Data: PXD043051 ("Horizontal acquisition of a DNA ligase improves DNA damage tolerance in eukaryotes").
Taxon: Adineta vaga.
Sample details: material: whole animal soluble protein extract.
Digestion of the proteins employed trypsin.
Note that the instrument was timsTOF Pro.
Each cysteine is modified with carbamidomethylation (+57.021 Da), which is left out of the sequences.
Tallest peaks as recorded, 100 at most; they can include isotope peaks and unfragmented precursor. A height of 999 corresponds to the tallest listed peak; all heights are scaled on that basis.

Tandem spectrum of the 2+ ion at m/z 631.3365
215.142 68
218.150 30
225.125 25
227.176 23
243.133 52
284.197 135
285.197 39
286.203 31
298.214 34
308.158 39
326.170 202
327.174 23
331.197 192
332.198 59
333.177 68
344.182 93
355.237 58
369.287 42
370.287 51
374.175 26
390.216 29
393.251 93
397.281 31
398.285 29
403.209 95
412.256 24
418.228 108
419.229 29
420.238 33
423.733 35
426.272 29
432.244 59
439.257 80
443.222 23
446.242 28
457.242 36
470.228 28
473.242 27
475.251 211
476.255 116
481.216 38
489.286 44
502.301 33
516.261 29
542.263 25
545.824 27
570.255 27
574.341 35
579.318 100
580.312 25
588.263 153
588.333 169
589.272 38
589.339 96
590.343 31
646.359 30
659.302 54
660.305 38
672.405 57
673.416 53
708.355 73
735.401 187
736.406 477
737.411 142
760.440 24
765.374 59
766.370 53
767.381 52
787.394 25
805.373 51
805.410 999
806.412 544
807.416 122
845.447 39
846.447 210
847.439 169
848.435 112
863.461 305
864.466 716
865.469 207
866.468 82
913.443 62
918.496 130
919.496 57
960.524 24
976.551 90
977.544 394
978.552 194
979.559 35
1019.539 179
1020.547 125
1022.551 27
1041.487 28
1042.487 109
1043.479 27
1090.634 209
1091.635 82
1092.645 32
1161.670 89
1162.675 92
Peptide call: ELTLPEFVDAK
Probability: 98%
Precursor error: -1.4 ppm; Matched intensity: 34%; Measured neutral mass: 1260.658 Da
Annotation:
y7 805.410
y7 isotope 806.412
b3-18 326.170
y9 1019.539
int. PEFVD 588.263
y8 918.496
y9 isotope 1020.547
y7 2nd isotope 807.416
y5 579.318
y7^2+ 403.209
b3 344.182
b4-18 439.257
y6 708.355
a2 215.142
y3 333.177
y4 432.244
y8 isotope 919.496
int. PEFVDA 659.302
b2 243.133
int. PEFVD isotope 589.272
int. PEFVDA isotope 660.305
y2 218.150
int. PEFV 473.242
b2-18 225.125
y7-18 787.394
b3-18 isotope 327.174